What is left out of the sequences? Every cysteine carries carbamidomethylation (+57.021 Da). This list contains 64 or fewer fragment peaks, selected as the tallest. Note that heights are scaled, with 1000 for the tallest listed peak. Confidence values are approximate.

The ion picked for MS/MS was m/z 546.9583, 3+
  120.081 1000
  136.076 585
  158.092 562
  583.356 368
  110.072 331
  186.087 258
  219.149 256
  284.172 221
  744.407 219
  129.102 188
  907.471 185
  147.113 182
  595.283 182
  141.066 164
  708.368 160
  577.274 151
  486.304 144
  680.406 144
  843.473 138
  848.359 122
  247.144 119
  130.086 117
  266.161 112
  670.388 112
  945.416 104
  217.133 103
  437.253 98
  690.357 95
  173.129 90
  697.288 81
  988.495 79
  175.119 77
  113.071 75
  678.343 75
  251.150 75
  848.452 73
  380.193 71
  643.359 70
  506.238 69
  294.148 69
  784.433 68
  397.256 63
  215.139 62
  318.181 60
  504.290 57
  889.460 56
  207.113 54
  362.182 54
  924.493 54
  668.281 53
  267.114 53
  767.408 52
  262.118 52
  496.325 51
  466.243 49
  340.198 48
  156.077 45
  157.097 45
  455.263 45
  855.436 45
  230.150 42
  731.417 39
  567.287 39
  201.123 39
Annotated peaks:
- y1 +K, 147.113
- y4 +PNK, 486.304
- y5 +P, 583.356
- y6 +S, 670.388
- y7 +N, 784.433
- b3 +ELH, 380.193
- b6 +SGA, 595.283
- b7 +L, 708.368
- b8 +F, 855.436
- y1-H2O, 129.102
- y1-NH3, 130.086
- y7-NH3, 767.408
- b3-H2O, 362.182
- b5-H2O, 506.238
- b7-H2O, 690.357
- a2, 215.139
- a6, 567.287
- int PNK, 340.198
- int PPNK, 437.253
- Imm-H, 110.072
- Imm-F, 120.081
Interpretation: ELHSGALFNSPPNKK (confidence 99%)
PTMs: none
Formula: C73H115N21O22
Precursor error: +0.3 ppm
Explained intensity: 41%
Bond coverage: 8 of 14
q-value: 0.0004
Observed mass: 1637.853 Da
Order taken from the database: E1-H3, S4-A6, P12-K14

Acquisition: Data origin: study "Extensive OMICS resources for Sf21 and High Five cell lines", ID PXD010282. Organisms in this study: Spodoptera frugiperda and Trichoplusia ni. Sample conditions: strain: Sf21; material: cells; extract: tryptic peptides, high pH reversed-phase prefractionated; method: MaxQuant Andromeda peak list, HCD FTMS. Digestion of the proteins employed trypsin. The software merged each recognised isotope cluster into one peak at charge 1.